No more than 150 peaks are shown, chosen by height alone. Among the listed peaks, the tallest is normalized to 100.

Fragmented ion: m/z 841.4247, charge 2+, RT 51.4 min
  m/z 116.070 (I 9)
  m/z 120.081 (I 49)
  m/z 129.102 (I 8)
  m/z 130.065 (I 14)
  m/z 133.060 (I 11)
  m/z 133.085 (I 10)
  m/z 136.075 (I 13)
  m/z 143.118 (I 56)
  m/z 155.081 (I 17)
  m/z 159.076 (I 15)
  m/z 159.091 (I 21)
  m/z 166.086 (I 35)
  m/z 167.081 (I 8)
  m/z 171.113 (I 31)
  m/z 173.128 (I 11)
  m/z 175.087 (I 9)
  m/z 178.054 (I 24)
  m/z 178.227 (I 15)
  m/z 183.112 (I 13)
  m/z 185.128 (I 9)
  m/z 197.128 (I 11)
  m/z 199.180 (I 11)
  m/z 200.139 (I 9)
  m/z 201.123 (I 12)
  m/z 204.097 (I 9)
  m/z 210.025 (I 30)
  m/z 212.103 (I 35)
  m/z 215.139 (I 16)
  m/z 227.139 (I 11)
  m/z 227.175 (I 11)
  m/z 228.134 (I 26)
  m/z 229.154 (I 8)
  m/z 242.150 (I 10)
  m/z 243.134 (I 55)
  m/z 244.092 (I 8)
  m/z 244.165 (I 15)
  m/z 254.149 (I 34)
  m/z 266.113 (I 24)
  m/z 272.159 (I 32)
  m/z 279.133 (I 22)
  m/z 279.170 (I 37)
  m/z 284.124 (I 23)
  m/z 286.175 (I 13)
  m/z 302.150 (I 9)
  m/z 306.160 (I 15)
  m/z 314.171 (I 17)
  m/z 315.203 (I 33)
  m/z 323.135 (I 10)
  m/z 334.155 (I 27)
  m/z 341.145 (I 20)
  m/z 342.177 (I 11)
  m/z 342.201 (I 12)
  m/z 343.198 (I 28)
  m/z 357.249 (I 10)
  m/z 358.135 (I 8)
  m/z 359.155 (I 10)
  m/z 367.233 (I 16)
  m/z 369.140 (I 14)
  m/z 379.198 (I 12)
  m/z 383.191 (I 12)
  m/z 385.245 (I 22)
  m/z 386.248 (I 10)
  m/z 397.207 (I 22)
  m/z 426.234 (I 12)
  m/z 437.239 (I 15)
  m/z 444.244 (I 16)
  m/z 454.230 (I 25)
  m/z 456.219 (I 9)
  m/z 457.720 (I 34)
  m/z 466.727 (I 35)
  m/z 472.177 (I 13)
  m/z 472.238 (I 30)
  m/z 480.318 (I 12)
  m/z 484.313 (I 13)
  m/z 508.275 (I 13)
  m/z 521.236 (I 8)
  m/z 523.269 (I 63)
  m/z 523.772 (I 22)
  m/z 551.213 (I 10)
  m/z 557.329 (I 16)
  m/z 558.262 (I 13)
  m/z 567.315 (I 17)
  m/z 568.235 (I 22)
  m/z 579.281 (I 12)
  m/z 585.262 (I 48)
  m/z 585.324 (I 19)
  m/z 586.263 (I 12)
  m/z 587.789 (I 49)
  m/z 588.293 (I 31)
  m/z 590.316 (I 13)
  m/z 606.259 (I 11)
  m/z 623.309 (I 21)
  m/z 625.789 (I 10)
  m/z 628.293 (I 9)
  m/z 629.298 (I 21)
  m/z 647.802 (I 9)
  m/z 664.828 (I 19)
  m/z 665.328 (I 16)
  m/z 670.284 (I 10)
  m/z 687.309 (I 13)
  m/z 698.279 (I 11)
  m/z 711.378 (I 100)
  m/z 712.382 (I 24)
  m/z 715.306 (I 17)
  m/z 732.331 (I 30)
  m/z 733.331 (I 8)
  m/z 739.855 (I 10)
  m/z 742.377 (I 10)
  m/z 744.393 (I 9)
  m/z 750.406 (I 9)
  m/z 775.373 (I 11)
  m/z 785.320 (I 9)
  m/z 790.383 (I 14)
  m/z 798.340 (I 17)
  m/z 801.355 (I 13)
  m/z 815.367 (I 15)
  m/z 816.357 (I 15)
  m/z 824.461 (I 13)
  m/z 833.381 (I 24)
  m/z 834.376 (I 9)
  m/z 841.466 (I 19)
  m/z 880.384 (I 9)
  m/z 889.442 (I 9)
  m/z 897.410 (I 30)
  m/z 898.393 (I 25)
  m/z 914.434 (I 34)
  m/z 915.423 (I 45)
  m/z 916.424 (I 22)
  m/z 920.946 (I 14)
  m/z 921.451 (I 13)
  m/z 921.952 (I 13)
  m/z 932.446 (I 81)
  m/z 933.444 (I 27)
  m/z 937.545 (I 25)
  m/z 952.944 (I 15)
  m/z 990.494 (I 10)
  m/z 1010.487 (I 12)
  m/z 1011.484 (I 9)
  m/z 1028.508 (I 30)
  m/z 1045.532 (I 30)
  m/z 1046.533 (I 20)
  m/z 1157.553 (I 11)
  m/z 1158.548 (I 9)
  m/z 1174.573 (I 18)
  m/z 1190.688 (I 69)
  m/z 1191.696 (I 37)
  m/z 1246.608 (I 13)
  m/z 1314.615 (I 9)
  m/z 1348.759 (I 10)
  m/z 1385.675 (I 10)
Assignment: LNNNEFTVLEATGIF
Match probability: 0.99
PTMs: none; Calculated monoisotopic mass: 1680.8359 Da; Matched intensity: 31%; Bond coverage: 12 of 14; Protein match: Slit homolog 2 protein (SLIT2, O94813); Protein positions: 540-554; Cleavage: one end was not made by the enzyme; Order not shown by the fragments: L1-N2, T12-G13
Peak annotations: 120.081 is immonium F; 166.086 is y1+; 200.139 is a2+; 228.134 is b2+; 254.149 is int. TGI-H2O; 272.159 is int. TGI; 279.170 is y2+; 314.171 is int. LEA; 342.177 is b3+; 342.201 is int. VLE; 343.198 is int. ATGI; 358.135 is int. NNE; 359.155 is int. EATG; 437.239 is y4+; 456.219 is b4+; 472.177 is int. NNNE; 508.275 is y5+; 568.235 is b5-NH3+; 585.262 is b5+; 586.263 is b5+ 13C; 715.306 is b6-NH3+; 732.331 is b6+; 733.331 is b6+ 13C; 750.406 is y7+; 815.367 is b7-H2O+; 816.357 is b7-NH3+; 833.381 is b7+; 914.434 is b8-H2O+; 915.423 is b8-NH3+; 916.424 is b8-NH3+ 13C; 932.446 is b8+; 933.444 is b8+ 13C; 1028.508 is b9-NH3+; 1045.532 is b9+; 1046.533 is b9+ 13C; 1157.553 is b10-NH3+; 1158.548 is b10-NH3+ 13C; 1174.573 is b10+; 1385.675 is b13-H2O+

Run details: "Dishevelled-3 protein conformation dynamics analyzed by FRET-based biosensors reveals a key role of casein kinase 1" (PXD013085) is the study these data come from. The analysed material came from Homo sapiens. Recorded for this sample: strain: HEK293; material: immunoprecipitated FLAG-DVL3 gel band from cells; genotype: FLAG-DVL3 overexpression; extract: in-gel trypsin/chymotrypsin digest, unenriched; method: nanoLC-MS/MS DDA HCD, 65 min gradient. Proteins were digested with trypsin. For these spectra the fragmentation method was HCD.